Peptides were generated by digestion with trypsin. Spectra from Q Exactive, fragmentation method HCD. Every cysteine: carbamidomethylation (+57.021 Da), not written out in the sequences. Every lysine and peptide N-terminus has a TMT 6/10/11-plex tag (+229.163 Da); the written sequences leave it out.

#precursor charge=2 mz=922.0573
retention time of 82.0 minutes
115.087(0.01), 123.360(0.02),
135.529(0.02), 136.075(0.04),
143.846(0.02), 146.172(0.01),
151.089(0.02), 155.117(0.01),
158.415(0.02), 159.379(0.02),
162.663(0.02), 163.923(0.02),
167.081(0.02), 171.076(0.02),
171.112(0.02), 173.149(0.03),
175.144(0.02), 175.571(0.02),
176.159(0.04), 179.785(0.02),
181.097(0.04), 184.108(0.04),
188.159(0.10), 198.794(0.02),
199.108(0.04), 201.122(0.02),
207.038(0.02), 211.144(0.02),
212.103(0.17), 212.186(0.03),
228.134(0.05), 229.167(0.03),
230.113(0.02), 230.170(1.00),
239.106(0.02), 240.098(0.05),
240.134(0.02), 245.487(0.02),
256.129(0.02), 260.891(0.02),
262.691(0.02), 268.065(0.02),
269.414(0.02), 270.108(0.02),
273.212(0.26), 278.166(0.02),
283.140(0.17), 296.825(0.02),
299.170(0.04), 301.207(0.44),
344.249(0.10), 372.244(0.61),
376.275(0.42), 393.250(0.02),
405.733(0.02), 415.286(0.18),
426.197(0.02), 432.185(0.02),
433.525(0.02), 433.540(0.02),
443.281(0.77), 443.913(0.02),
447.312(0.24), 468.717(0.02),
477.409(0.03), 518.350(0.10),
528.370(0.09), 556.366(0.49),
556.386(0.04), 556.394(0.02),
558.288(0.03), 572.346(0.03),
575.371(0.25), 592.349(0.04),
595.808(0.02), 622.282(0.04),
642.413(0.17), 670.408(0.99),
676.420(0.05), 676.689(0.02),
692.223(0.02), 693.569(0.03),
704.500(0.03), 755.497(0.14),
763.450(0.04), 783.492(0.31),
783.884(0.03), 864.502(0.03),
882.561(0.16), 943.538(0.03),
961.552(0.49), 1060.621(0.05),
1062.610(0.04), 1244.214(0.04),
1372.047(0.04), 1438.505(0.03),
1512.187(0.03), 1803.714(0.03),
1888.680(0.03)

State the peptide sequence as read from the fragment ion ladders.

Taking the precursor at m/z 922.0573 with its charge of 2+, we get a neutral mass of 1842.100 Da.

y fragments, read from the C-terminus, starting with one water and one proton (19.018):
y1 376.275: +357.257 = K(+229.16)
y2 447.312: +71.037 = A
y3 518.350: +71.038 = A
y4 575.371: +57.021 = G
y5 676.420: +101.049 = T
y6 763.450: +87.030 = S
y7 864.502: +101.052 = T
y8 961.552: +97.050 = P
y9 1060.621: +99.069 = V
MH+ - last y ion: 782.49 = a gap, not read here

Stepping through the b ions from the N-terminus, beginning from a proton (1.007):
b1 301.207: +300.200 = A with the terminal +229.16
b2 372.244: +71.037 = A
b3 443.281: +71.037 = A
b4 556.366: +113.085 = L/I
b5 670.408: +114.042 = N
b6 783.492: +113.084 = L/I
b7 882.561: +99.069 = V

The spectrum is assigned to AAALNIVPTSTGAAK, calculated mass 1842.098 Da. Caveat: nothing in these steps tells L from I.

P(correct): 99%
Peak labels: {"PT-CO internal": 171.112, "PT-H2O internal": 181.097, "PT internal": 199.108, "TGA-H2O internal": 212.103, "LN internal": 228.134, "TGA internal": 230.113, "cleaved tag": 230.170, "a1+": 273.212, "ALN internal": 299.170, "b1+": 301.207, "a2+": 344.249, "b2+": 372.244, "y1+": 376.275, "a3+": 415.286, "b3+": 443.281, "y2+": 447.312, "y3+": 518.350, "a4+": 528.370, "b4+": 556.366, "y4+": 575.371, "a5+": 642.413, "b5+": 670.408, "y5+": 676.420, "a6+": 755.497, "y6+": 763.450, "b6+": 783.492, "y7+": 864.502, "b7+": 882.561, "y8-H2O+": 943.538, "y8+": 961.552, "y9+": 1060.621}